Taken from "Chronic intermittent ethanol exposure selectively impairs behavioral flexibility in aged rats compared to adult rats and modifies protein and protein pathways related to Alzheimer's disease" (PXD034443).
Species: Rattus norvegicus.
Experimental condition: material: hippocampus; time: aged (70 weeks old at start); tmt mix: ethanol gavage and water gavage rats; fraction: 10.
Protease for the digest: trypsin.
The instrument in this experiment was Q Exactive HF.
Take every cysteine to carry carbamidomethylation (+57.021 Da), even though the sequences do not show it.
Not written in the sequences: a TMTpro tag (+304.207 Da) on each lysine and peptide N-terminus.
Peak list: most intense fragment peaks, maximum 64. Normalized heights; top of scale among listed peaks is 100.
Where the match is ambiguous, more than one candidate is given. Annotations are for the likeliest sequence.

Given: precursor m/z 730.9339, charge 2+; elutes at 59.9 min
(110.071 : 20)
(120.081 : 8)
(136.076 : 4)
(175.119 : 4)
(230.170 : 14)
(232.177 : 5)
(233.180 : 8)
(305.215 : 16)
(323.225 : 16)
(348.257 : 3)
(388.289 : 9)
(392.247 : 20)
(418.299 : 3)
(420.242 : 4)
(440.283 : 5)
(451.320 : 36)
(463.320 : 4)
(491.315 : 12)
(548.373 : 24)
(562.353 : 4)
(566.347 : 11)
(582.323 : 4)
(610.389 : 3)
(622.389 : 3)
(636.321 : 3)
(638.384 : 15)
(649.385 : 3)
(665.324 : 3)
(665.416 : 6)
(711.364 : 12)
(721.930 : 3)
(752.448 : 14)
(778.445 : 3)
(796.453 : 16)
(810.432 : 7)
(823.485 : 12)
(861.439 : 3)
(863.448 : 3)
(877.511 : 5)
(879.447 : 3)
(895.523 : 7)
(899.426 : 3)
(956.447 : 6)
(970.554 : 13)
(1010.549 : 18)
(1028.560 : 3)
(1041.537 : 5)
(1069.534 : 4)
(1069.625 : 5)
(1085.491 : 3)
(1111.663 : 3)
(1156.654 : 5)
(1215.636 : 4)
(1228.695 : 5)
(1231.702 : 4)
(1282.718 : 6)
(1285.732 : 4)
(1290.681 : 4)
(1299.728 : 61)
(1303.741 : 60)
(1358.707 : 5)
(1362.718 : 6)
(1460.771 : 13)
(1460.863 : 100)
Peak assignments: 451.320 y1 | 566.347 y2 | 665.416 y3 | 752.448 y4 | 823.485 y5 | 970.554 y6 | 1069.625 y7 | 392.247 b1 | 491.315 b2 | 638.384 b3 | 796.453 b5 | 895.523 b6 | 1010.549 b7 | 778.445 b5-H2O | 877.511 b6-H2O | 463.320 a2 | 610.389 a3 | 721.930 parent-H2O(2+) | 1460.863 parent | 120.081 F immonium | 305.215 tag ion
Proposed peptide: SVFASVDK, firm
Mods: only the fixed ones
Mass error: +0.0 ppm
Bond coverage: 7 of 7
Precursor neutral mass: 1459.853 Da